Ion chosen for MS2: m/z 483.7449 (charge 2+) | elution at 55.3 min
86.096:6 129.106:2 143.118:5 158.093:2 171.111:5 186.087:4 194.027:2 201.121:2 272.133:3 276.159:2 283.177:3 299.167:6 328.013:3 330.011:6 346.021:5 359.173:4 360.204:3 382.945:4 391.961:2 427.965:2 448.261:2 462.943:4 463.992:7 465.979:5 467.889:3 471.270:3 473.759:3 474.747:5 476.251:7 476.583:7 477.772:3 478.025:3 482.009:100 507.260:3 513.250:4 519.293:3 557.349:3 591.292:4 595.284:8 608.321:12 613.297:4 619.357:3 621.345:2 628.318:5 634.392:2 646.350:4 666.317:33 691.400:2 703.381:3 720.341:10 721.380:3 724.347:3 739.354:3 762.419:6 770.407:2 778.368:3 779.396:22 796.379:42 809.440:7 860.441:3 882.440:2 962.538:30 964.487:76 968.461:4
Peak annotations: 360.204 y3, 507.260 y4, 608.321 y5, 739.354 y6, 796.379 y7, 171.111 b2, 359.173 b4, 158.093 y1-NH3, 591.292 y5-NH3, 778.368 y7-H2O, 143.118 a2, 474.747 precursor-H2O++, 86.096 imm. L/I
Candidates:
1. GIGMTFGQR (very high, 99%)
PTMs: none | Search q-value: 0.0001

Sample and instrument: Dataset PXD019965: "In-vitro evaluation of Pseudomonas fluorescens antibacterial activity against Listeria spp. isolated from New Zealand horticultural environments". The sample comes from Pseudomonas fluorescens. Sample details: material: cells; medium: BHI broth; time: 24 h growth; extract: whole-cell lysate, tryptic digest. Cleaved with trypsin. Mass spectrometer used: TripleTOF 6600.